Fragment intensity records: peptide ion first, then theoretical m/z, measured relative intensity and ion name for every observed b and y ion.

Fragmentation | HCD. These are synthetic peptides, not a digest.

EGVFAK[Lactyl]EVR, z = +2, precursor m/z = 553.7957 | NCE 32
```text
175.119 : 422 = y1
187.071 : 403 = b2
274.187 : 138 = y2
286.140 : 185 = b3
302.177 : 7 = y4^2+
403.230 : 220 = y3
411.229 : 258 = y6^2+
433.208 : 188 = b4
504.245 : 21 = b5
603.346 : 559 = y4
674.383 : 877 = y5
821.452 : 999 = y6
920.520 : 57 = y7
977.541 : 5 = y8
```

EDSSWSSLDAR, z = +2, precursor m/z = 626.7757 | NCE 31
```text
175.119 : 580 = y1
245.077 : 241 = b2
246.156 : 609 = y2
332.109 : 75 = b3
361.183 : 131 = y3
417.709 : 48 = y7^2+
419.141 : 33 = b4
461.225 : 14 = y8^2+
474.267 : 136 = y4
561.299 : 320 = y5
605.220 : 33 = b5
648.331 : 999 = y6
779.284 : 6 = b7
834.410 : 366 = y7
921.442 : 242 = y8
1008.474 : 152 = y9
1078.432 : 16 = b10
```

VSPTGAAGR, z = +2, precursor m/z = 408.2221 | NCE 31
```text
175.119 : 110 = y1
187.108 : 177 = b2
232.140 : 12 = y2
266.646 : 29 = y6^2+
303.178 : 65 = y3
315.172 : 999 = y7^2+
358.688 : 145 = y8^2+
374.215 : 41 = y4
385.208 : 14 = b4
431.236 : 410 = y5
442.230 : 3 = b5
532.284 : 333 = y6
584.304 : 1 = b7
629.337 : 399 = y7
641.325 : 2 = b8
716.369 : 90 = y8
```

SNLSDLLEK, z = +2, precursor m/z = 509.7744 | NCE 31
```text
147.113 : 443 = y1
202.082 : 999 = b2
276.155 : 263 = y2
315.166 : 75 = b3
352.695 : 10 = y6^2+
389.239 : 224 = y3
409.237 : 4 = y7^2+
502.324 : 165 = y4
517.225 : 12 = b5
617.350 : 350 = y5
630.309 : 19 = b6
704.383 : 653 = y6
817.467 : 472 = y7
931.509 : 14 = y8
```

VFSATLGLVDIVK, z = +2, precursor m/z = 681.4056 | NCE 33
```text
147.113 : 176 = y1
246.181 : 170 = y2
247.144 : 488 = b2
334.176 : 196 = b3
359.265 : 108 = y3
405.213 : 13 = b4
474.292 : 263 = y4
506.261 : 13 = b5
573.361 : 184 = y5
619.345 : 16 = b6
686.445 : 94 = y6
743.466 : 999 = y7
856.550 : 433 = y8
957.598 : 461 = y9
1028.635 : 274 = y10
1115.667 : 980 = y11
1262.735 : 107 = y12
```